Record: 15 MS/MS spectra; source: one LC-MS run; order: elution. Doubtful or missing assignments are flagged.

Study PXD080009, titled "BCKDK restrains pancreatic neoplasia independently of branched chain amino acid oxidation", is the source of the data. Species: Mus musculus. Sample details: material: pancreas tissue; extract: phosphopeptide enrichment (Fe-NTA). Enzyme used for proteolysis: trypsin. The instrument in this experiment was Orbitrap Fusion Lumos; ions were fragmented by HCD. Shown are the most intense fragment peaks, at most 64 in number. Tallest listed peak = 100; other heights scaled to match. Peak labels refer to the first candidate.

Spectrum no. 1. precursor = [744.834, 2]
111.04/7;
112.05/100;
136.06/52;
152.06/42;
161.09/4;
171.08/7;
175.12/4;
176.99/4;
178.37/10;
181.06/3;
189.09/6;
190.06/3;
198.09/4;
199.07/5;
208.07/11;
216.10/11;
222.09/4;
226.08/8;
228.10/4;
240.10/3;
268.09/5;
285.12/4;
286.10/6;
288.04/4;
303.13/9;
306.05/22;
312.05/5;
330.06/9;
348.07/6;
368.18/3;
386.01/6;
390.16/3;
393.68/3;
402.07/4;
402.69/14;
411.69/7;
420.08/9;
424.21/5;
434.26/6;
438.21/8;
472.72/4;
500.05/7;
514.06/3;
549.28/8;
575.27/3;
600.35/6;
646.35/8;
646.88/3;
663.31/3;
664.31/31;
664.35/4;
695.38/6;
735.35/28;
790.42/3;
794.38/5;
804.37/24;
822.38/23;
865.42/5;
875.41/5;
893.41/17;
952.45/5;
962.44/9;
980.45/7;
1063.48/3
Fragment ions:
- b1 +[TMTpro]-E, 434.26
- b2 +D, 549.28
- b3 +D, 664.31
- b4 +A, 735.35
- b5 +S, 822.38
- b6 +A, 893.41
- b7 +S, 980.45
- y3-18, 303.13
- y4-18, 390.16
- b5-18, 804.37
- b6-18, 875.41
- b7-18, 962.44
- b8-18, 1063.48
- a5, 794.38
- a6, 865.42
- a7, 952.45
Sequence: [TMTpro]-EDDASASTSQSS
Probability: 99%
Could also be: none
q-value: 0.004 | Cleavage: one end was not made by the enzyme

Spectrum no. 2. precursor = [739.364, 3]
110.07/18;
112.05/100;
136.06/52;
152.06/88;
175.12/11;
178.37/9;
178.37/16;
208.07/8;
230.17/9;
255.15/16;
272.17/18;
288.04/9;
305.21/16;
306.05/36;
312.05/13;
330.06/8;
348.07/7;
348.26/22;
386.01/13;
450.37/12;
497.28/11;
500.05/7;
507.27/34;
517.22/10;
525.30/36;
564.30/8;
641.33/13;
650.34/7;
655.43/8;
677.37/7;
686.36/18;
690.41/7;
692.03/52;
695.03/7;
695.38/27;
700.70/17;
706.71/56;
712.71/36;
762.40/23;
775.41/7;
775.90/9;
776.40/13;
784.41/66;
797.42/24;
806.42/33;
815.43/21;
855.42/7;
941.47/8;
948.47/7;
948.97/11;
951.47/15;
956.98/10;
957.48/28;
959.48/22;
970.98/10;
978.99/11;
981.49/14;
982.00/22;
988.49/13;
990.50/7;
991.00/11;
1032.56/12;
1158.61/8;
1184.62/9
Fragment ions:
- y1 +R, 175.12
- y2 +P, 272.17
- y4 +PQ, 497.28
- y6 +PT, 695.38
- y9(2+) +PTR, 525.30
- b2 +[TMTpro]-SN[Deamidated], 507.27
- b3 +G, 564.30
- b5 +PT, 762.40
- y2-17, 255.15
- y6-18, 677.37
- y9-17, 1032.56
- y15-98(2+), 806.42
- precursor-98(3+), 706.71
- immonium H, 110.07
- intact tag, 305.21
Sequence: [TMTpro]-SN[Deamidated]GPTHT[Phospho]SPTRPTPQPR
Probability: 85%
Could also be: none

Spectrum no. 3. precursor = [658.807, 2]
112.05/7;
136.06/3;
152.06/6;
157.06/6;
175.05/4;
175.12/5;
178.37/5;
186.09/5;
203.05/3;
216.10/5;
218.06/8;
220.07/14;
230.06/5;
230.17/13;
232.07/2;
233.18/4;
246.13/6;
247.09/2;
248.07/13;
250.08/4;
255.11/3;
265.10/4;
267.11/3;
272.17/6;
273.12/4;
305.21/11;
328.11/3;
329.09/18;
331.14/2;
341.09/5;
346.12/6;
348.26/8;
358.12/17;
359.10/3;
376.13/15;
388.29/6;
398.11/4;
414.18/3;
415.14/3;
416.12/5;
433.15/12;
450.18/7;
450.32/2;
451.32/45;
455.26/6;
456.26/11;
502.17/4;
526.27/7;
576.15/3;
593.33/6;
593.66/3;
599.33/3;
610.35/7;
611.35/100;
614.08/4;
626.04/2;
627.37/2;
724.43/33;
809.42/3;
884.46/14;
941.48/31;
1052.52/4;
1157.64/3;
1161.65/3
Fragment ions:
- y1 +K[TMTpro], 451.32
- y2 +C[Carbamidomethyl], 611.35
- y3 +I, 724.43
- y4 +C[Carbamidomethyl], 884.46
- y5 +G, 941.48
- b2 +C[Carbamidomethyl]S, 248.07
- b3 +Q, 376.13
- b4 +G, 433.15
- y6-17, 1052.52
- b2-18, 230.06
- b3-18, 358.12
- b3-17, 359.10
- b4-18, 415.14
- b4-17, 416.12
- b5-17, 576.15
- a2, 220.07
- int QG, 186.09
- int SQ, 216.10
- int GC[Carbamidomethyl], 218.06
- int SQG-18, 255.11
- int SQG, 273.12
- int GC[Carbamidomethyl]I, 331.14
- int QGC[Carbamidomethyl], 346.12
- intact tag, 305.21
Sequence: C[Carbamidomethyl]SQGC[Carbamidomethyl]IC[Carbamidomethyl]K[TMTpro]
Probability: 99%
Could also be: none
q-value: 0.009

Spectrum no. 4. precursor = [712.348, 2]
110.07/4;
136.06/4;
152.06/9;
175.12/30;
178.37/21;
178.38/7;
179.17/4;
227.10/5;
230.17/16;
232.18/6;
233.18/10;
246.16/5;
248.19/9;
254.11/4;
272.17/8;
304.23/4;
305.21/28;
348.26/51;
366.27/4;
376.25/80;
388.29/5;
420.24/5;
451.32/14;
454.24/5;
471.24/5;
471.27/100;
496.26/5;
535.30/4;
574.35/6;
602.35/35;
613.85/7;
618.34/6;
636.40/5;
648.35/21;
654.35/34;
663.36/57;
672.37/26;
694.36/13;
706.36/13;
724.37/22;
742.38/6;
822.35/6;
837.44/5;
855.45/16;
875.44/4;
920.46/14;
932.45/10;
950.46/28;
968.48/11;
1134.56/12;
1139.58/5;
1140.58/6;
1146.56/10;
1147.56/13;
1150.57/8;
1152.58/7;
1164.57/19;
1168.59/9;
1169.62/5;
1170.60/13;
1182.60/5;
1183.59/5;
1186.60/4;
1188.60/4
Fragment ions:
- y1 +R, 175.12
- y2 +A, 246.16
- y5 +PGA, 471.27
- y8 +PSS[Phospho], 822.35
- b1 +[TMTpro]-A, 376.25
- b3 +PE, 602.35
- y5-17, 454.24
- y8-98, 724.37
- y10-98, 950.46
- b6-98, 855.45
- a1, 348.26
- a3, 574.35
- precursor-98(2+), 663.36
- int PE, 227.10
- intact tag, 305.21
Sequence: [TMTpro]-APEPSS[Phospho]PGAAR
Probability: 90%
Could also be: [TMTpro]-APEPS[Phospho]SPGAAR - 5%
Cleavage: one end was not made by the enzyme

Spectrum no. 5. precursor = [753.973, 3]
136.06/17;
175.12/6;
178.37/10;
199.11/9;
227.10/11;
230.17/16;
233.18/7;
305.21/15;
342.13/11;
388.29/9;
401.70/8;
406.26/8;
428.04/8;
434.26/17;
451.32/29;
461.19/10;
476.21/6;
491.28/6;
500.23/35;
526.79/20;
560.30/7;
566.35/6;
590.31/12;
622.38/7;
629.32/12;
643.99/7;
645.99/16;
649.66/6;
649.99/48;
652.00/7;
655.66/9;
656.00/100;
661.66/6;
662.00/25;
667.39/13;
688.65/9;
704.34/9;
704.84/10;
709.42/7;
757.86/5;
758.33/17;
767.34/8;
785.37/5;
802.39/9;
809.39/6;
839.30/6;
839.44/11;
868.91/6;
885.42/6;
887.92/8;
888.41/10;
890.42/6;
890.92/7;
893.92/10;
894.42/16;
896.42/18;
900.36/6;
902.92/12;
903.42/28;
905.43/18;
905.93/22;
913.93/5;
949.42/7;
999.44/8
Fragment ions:
- y1 +K[TMTpro], 451.32
- y2 +D, 566.35
- y3 +T, 667.39
- y5 +GD, 839.44
- y7(2+) +GR, 526.79
- b1 +[TMTpro]-E, 434.26
- b2 +G, 491.28
- b3-98, 560.30
- a1, 406.26
- intact tag, 305.21
Sequence: [TMTpro]-EGS[Phospho]S[Phospho]S[Phospho]SEGRGDTDK[TMTpro]
Probability: 35%
Could also be: [TMTpro]-EGS[Phospho]S[Phospho]SS[Phospho]EGRGDTDK[TMTpro] - 25%; [TMTpro]-EGS[Phospho]SS[Phospho]S[Phospho]EGRGDTDK[TMTpro] - 20%; [TMTpro]-EGSS[Phospho]S[Phospho]S[Phospho]EGRGDTDK[TMTpro] - 10%

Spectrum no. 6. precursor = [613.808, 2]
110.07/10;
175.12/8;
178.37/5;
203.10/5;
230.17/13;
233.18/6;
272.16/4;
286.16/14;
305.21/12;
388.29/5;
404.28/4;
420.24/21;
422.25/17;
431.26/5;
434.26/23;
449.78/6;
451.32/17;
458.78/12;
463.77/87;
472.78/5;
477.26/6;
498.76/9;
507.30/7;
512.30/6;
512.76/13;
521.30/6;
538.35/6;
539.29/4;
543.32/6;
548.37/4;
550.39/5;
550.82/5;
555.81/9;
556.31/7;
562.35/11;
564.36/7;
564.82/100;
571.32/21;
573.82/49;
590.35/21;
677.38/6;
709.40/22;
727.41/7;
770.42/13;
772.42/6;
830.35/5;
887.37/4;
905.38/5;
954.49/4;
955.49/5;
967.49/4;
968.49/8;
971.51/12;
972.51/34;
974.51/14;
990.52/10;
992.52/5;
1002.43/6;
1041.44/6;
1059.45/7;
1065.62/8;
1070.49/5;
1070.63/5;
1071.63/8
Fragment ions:
- y2 +PS, 203.10
- b1 +[TMTpro]-D, 420.24
- b2 +G, 477.26
- b3 +L, 590.35
- b5(2+) +PR, 422.25
- b6(2+) +T[Phospho], 512.76
- y5-98, 539.29
- y7-98, 709.40
- b6-98(2+), 463.77
- b7-98(2+), 512.30
- a3, 562.35
- precursor-98(2+), 564.82
- intact tag, 305.21
Sequence: [TMTpro]-DGLPRT[Phospho]PS
Probability: 99%
Could also be: none
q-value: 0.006 | Cleavage: one end was not made by the enzyme

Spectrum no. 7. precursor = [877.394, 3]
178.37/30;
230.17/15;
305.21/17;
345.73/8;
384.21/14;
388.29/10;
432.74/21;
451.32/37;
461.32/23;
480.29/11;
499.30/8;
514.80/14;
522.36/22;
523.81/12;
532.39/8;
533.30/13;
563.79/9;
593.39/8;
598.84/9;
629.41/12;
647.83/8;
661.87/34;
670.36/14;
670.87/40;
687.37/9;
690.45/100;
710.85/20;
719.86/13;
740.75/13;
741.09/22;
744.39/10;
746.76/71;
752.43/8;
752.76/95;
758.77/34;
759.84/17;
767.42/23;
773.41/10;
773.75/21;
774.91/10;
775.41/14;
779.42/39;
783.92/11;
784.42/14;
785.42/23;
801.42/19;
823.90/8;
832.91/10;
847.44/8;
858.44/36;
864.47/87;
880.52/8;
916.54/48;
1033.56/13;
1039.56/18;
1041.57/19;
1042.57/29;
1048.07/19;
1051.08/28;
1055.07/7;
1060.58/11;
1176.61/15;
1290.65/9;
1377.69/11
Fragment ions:
- y1 +K[TMTpro], 451.32
- y2 +A, 522.36
- y3 +A, 593.39
- y4 +P, 690.45
- y4(2+), 345.73
- y6 +PE, 916.54
- b1 +[TMTpro]-R, 461.32
- b3-98, 629.41
- b6-98(2+), 480.29
- b7-98(2+), 563.79
- a2, 532.39
- intact tag, 305.21
Sequence: [TMTpro]-RVS[Phospho]SSRS[Phospho]VS[Phospho]GS[Phospho]PEPAAK[TMTpro]
Probability: 35%
Could also be: [TMTpro]-RVSS[Phospho]SRS[Phospho]VS[Phospho]GS[Phospho]PEPAAK[TMTpro] - 25%; [TMTpro]-RVSSS[Phospho]RS[Phospho]VS[Phospho]GS[Phospho]PEPAAK[TMTpro] - 25%

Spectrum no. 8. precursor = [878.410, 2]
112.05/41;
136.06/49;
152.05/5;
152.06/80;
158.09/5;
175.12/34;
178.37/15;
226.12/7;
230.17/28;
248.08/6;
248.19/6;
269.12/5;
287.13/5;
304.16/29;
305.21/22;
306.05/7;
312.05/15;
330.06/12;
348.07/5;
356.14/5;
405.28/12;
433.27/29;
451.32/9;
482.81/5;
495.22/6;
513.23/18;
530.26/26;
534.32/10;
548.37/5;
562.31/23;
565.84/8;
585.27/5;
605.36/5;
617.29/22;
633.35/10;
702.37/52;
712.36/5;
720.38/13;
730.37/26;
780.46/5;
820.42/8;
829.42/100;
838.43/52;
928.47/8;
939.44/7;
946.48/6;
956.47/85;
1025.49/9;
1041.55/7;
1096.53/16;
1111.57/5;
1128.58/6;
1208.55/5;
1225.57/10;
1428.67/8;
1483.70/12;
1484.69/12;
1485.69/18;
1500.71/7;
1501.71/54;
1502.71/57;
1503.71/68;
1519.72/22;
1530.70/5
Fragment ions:
- y1 +R, 175.12
- y2 +E, 304.16
- y4 +PE, 530.26
- y5 +S, 617.29
- y6 +L, 730.37
- y8 +PE, 956.47
- b1 +[TMTpro]-Q, 433.27
- b2 +E, 562.31
- b3 +A, 633.35
- y1-17, 158.09
- y2-17, 287.13
- y4-17, 513.23
- y6-18, 712.36
- y8-17, 939.44
- y9-98, 1025.49
- y10-98, 1096.53
- y11-98, 1225.57
- b4-98, 702.37
- b6-98, 928.47
- b7-98, 1041.55
- b8-98, 1128.58
- b8-18, 1208.55
- a1, 405.28
- a2, 534.32
- a3, 605.36
- precursor-98(2+), 829.42
- int PEE, 356.14
- intact tag, 305.21
Sequence: [TMTpro]-QEAS[Phospho]PELSPEER
Probability: 99%
Could also be: none
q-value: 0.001 | Cleavage: one end was not made by the enzyme

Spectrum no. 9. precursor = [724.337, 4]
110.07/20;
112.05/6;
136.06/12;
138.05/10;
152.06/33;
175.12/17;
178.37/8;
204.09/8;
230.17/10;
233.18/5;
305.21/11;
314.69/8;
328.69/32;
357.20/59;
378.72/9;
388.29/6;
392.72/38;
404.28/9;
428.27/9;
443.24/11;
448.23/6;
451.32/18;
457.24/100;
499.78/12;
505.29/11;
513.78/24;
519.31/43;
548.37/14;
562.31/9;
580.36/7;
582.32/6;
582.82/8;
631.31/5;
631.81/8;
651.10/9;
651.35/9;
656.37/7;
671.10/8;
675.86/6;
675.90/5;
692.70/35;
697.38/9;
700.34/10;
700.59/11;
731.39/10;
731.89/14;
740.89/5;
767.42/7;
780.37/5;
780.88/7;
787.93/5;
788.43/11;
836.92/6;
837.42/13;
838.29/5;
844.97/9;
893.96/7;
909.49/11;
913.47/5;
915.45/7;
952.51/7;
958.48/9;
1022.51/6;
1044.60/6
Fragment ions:
- y1 +R, 175.12
- y3 +PR, 428.27
- b1 +[TMTpro]-V, 404.28
- b2 +D, 519.31
- b3 +H, 656.37
- b3(2+), 328.69
- b4(2+) +G, 357.20
- b5(2+) +A, 392.72
- b6 +E, 913.47
- b6(2+), 457.24
- b7(2+) +I, 513.78
- y11-98(2+), 631.31
- b6-18(2+), 448.23
- immonium H, 110.07
- intact tag, 305.21
- y11-98(2+)+i, 631.81
Sequence: [TMTpro]-VDHGAEIITQS[Phospho]PS[Phospho]RSSVAS[Phospho]PRR
Probability: 25%
Could also be: [TMTpro]-VDHGAEIITQS[Phospho]PSRS[Phospho]SVAS[Phospho]PRR - 20%; [TMTpro]-VDHGAEIITQS[Phospho]PSRSS[Phospho]VAS[Phospho]PRR - 15%; [TMTpro]-VDHGAEIITQS[Phospho]PS[Phospho]RS[Phospho]SVASPRR - 5%

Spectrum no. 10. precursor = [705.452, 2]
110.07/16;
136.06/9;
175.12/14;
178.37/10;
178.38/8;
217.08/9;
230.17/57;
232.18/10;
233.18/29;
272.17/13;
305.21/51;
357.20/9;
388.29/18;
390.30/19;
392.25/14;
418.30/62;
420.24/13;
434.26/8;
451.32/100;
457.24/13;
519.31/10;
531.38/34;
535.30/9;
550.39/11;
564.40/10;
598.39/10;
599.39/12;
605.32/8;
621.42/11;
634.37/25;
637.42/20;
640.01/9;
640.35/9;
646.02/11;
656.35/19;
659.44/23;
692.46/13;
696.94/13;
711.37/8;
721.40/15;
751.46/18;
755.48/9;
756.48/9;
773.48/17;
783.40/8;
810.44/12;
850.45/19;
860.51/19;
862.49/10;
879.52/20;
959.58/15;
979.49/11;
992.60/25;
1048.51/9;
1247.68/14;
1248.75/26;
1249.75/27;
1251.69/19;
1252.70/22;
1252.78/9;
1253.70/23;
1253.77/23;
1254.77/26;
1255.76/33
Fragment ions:
- y1 +K[TMTpro], 451.32
- y2 +V, 550.39
- y3 +S, 637.42
- y4 +N, 751.46
- y5 +Q, 879.52
- y6 +L, 992.60
- b1 +[TMTpro]-L, 418.30
- b2 +L, 531.38
- b3 +Q, 659.44
- b4 +N, 773.48
- b5 +S, 860.51
- b6 +V, 959.58
- y5-17, 862.49
- a1, 390.30
- precursor-17(2+), 696.94
- intact tag, 305.21
Sequence: [TMTpro]-LLQNSVK[TMTpro]
Probability: 99%
Could also be: none
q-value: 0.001 | Cleavage: one end was not made by the enzyme

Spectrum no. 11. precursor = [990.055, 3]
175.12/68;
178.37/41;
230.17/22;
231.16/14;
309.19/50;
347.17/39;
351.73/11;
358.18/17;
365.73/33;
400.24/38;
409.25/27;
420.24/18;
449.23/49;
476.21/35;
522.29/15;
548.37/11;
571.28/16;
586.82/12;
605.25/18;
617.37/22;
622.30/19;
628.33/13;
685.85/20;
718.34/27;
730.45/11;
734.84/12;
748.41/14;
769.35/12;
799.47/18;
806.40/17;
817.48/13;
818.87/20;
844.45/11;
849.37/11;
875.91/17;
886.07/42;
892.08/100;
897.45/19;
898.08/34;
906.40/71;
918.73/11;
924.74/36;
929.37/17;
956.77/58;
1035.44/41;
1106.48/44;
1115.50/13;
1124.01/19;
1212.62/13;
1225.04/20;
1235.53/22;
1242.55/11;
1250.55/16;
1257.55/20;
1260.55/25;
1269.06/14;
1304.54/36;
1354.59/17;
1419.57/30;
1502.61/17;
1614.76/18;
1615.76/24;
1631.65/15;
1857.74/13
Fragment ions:
- y1 +R, 175.12
- y3 +GD, 347.17
- y4 +E, 476.21
- y5 +E, 605.25
- y6 +L, 718.34
- y7 +M, 849.37
- y8 +G, 906.40
- y9 +E, 1035.44
- y10 +A, 1106.48
- y11 +E, 1235.53
- b1(2+) +[TMTpro]-R, 231.16
- b3(2+) +SS[Phospho], 358.18
- b7(2+), 571.28
- y12-98, 1304.54
- y13-98, 1419.57
- b3-98, 617.37
- b3-98(2+), 309.19
- b4-98, 730.45
- b4-98(2+), 365.73
- b5-98, 817.48
- b5-18, 897.45
- b5-98(2+), 409.25
- b5-18(2+), 449.23
- b7-98(2+), 522.29
- b8-98(2+), 586.82
- b10-98(2+), 734.84
Sequence: [TMTpro]-RSS[Phospho]LSPEET[Phospho]DS[Phospho]EAEGMLEEGDR
Probability: 60%
Could also be: [TMTpro]-RS[Phospho]SLSPEET[Phospho]DS[Phospho]EAEGMLEEGDR - 35%

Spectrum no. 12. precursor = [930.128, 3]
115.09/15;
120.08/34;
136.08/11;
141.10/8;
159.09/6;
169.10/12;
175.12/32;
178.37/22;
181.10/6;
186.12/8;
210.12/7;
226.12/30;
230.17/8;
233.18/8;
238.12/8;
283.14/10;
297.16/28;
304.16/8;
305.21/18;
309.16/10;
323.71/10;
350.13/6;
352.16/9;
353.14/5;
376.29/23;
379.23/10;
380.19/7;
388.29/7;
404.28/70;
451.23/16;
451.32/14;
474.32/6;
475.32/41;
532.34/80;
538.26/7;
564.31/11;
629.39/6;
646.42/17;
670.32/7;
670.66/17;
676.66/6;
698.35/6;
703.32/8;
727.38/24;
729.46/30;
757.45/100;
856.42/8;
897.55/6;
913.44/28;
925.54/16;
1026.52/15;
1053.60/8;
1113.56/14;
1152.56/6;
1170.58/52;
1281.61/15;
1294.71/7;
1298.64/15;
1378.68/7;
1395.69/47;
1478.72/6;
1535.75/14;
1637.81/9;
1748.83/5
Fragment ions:
- y1 +R, 175.12
- y2 +E, 304.16
- y3 +F, 451.23
- y3(2+), 226.12
- y4 +L, 564.31
- y5 +Y, 727.38
- y6 +E, 856.42
- y7 +G, 913.44
- y8 +L, 1026.52
- y9 +S, 1113.56
- y10 +G, 1170.58
- y11 +Q, 1298.64
- y12 +P, 1395.69
- y12(2+), 698.35
- b1 +[TMTpro]-V, 404.28
- b2 +A, 475.32
- b3 +G, 532.34
- b4 +P, 629.39
- b5 +Q, 757.45
- b7 +PA, 925.54
- b8 +Q, 1053.60
- y10-18, 1152.56
- y11-17, 1281.61
- y13-98, 1478.72
- y14-98, 1535.75
- b11-98, 1294.71
- a1, 376.29
- a5, 729.46
- a7, 897.55
- int PA-28, 141.10
- int PA, 169.10
- int GPQ, 283.14
- int QPA, 297.16
- int GEY, 350.13
- int GPQP, 380.19
- immonium F, 120.08
- immonium Y, 136.08
- intact tag, 305.21
Sequence: [TMTpro]-VAGPQPAQTGT[Phospho]PQGSLGEYLFER picked at isotope +1
Probability: 90%
Could also be: [TMTpro]-VAGPQPAQT[Phospho]GTPQGSLGEYLFER picked at isotope +1 - 5%

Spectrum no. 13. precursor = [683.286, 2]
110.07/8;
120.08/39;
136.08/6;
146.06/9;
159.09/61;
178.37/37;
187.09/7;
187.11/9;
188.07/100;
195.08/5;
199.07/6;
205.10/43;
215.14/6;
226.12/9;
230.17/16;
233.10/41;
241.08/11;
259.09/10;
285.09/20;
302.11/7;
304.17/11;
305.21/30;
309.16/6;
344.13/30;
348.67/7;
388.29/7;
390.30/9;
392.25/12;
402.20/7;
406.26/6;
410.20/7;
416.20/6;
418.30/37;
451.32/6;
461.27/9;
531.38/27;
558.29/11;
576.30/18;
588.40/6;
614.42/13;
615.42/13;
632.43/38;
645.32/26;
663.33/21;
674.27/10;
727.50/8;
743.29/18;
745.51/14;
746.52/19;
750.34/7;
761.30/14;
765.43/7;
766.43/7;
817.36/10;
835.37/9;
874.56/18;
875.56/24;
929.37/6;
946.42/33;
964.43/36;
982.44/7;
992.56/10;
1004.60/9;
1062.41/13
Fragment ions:
- y1 +W, 205.10
- y2 +V, 304.17
- b1 +[TMTpro]-S, 392.25
- b3 +S[Phospho]D, 674.27
- b4 +S, 761.30
- b6 +WD, 1062.41
- y1-18, 187.09
- b2-98, 461.27
- b3-98, 576.30
- b4-98, 663.33
- b4-18, 743.29
- b5-18, 929.37
- b6-98, 964.43
- immonium W, 159.09
- intact tag, 305.21
Sequence: [TMTpro]-SS[Phospho]DSWDVW
Probability: 98%
Could also be: none
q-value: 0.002 | Cleavage: one end was not made by the enzyme

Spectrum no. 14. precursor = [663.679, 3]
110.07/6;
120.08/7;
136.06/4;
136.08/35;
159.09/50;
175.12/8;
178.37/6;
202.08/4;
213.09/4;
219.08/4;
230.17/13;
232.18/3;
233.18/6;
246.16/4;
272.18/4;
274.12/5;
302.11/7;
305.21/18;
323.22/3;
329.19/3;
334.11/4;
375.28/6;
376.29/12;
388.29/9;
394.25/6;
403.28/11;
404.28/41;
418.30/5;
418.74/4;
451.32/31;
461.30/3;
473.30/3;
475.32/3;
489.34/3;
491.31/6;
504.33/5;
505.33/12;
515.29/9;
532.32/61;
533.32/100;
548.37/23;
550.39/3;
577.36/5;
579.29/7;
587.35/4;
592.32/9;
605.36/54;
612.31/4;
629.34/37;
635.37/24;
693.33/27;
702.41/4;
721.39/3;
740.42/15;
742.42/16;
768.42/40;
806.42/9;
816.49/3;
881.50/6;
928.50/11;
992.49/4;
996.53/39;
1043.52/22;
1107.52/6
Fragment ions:
- y1 +R, 175.12
- y2 +A, 246.16
- y5 +SVM[Oxidation], 579.29
- y6 +N, 693.33
- y7 +I, 806.42
- y8 +W, 992.49
- y9 +D, 1107.52
- b1 +[TMTpro]-V, 404.28
- b2 +S, 491.31
- b3 +N, 605.36
- b4 +Y, 768.42
- b5 +I, 881.50
- b6 +D, 996.53
- y3-64, 329.19
- y5-64, 515.29
- y6-64, 629.34
- y7-64, 742.42
- y8-64, 928.50
- y9-64, 1043.52
- b2-18, 473.30
- b3-18, 587.35
- a1, 376.29
- a3, 577.36
- a4, 740.42
- immonium Y, 136.08
- immonium W, 159.09
- intact tag, 305.21
Sequence: [TMTpro]-VSNYIDWINSVM[Oxidation]AR picked at isotope +1
Probability: 99%
Could also be: none
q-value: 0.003

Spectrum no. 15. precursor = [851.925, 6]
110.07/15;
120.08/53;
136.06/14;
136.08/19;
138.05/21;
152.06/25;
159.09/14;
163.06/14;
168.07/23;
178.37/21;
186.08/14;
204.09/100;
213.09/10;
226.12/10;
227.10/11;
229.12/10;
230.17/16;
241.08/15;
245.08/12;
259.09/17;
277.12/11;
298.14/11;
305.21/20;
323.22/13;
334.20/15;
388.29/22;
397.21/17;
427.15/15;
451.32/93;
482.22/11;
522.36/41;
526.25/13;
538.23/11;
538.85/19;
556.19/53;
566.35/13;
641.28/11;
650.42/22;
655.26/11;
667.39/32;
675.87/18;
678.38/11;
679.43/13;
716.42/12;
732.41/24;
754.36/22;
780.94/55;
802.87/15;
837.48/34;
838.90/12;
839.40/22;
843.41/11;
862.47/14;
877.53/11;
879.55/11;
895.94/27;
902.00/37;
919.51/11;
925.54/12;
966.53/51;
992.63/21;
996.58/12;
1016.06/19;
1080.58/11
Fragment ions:
- y1 +K[TMTpro], 451.32
- y2 +A, 522.36
- y3 +Q, 650.42
- y5 +FQ, 925.54
- y6 +A, 996.58
- b4(2+), 538.85
- b7(2+) +PEE, 716.42
- b8(2+) +E, 780.94
- b9(2+) +I, 837.48
- b10(2+) +E, 902.00
- b11(2+) +E, 966.53
- b12(2+) +V, 1016.06
- b13(2+) +E, 1080.58
- int DPAL, 397.21
- immonium F, 120.08
- intact tag, 305.21
Sequence: [TMTpro]-K[TMTpro]LPEPEEEIEEVEVSEEEGEDPALDS[Phospho]LSQ[Deamidated]AIAFQQAK[TMTpro]
Probability: 35%
Could also be: [TMTpro]-K[TMTpro]LPEPEEEIEEVEVSEEEGEDPALDSLS[Phospho]QAIAFQQAK[TMTpro] picked at isotope +1 - 20%; [TMTpro]-K[TMTpro]LPEPEEEIEEVEVS[Phospho]EEEGEDPALDSLSQAIAFQQAK[TMTpro] picked at isotope +1 - 20%; [TMTpro]-K[TMTpro]LPEPEEEIEEVEVSEEEGEDPALDS[Phospho]LSQAIAFQQAK[TMTpro] picked at isotope +1 - 15%